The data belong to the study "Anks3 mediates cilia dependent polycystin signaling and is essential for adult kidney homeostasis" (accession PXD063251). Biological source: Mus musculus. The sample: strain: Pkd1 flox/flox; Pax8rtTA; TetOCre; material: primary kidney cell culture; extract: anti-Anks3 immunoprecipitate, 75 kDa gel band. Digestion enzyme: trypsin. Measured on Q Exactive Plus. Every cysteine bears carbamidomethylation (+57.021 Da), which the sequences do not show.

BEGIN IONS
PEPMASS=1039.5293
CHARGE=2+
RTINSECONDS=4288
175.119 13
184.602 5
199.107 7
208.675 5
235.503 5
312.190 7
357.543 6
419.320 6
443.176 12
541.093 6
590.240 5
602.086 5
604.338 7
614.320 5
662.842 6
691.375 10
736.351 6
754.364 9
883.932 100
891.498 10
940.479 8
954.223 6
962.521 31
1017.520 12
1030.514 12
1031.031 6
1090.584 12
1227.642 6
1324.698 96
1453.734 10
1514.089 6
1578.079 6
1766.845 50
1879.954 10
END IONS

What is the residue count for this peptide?
Peptide length = 19 residues.

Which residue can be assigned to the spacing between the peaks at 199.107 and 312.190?
The gap is 113.083, which matches leucine or isoleucine (L/I), residue mass 113.084.

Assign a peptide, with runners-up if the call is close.
- TPLPSEEPHQASLSSTLQR (high)

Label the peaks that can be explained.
{"175.119": "y1", "199.107": "b2", "312.190": "b3", "443.176": "internal PSEE", "604.338": "y5", "614.320": "y11(2+)", "662.842": "y12(2+)", "691.375": "y6", "736.351": "b7-H2O", "754.364": "b7", "883.932": "y16(2+)", "891.498": "y8", "940.479": "y17(2+)", "962.521": "y9", "1030.514": "precursor-H2O(2+)", "1031.031": "precursor-NH3(2+)", "1090.584": "y10", "1227.642": "y11", "1324.698": "y12", "1453.734": "y13", "1766.845": "y16", "1879.954": "y17"}